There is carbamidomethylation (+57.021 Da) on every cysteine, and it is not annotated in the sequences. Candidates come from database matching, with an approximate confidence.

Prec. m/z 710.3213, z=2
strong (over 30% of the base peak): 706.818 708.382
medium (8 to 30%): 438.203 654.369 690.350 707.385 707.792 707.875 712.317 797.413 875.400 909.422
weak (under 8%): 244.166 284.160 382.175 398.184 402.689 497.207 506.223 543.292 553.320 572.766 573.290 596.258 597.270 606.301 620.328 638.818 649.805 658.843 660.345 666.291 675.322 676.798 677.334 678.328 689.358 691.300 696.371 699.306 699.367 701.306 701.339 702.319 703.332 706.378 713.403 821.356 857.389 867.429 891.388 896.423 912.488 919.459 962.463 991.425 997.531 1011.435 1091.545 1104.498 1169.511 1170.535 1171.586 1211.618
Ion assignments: {"675.322": "y5", "909.422": "y7", "382.175": "b3", "701.306": "p-H2O++"}
Proposed sequence: SFFEPHFDHEK
Estimated confidence: 0.90
Not ruled out: nothing close
Modified residues: none
Precursor error: +1.8 ppm
Share of listed intensity explained: 5%
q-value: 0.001
Measured neutral mass: 1418.628 Da
Order not shown by the fragments: S1-F3, P5-H6, F7-K11

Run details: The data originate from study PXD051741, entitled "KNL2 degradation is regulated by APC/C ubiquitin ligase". Source species: Arabidopsis thaliana. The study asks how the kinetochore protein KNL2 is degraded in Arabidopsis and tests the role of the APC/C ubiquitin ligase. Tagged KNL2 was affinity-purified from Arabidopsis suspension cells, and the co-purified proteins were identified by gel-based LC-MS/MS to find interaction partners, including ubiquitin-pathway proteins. Sample details: extract: IgG bead affinity purification, in-gel tryptic digest. Enzyme used for proteolysis: trypsin. Analysis was carried out on maXis.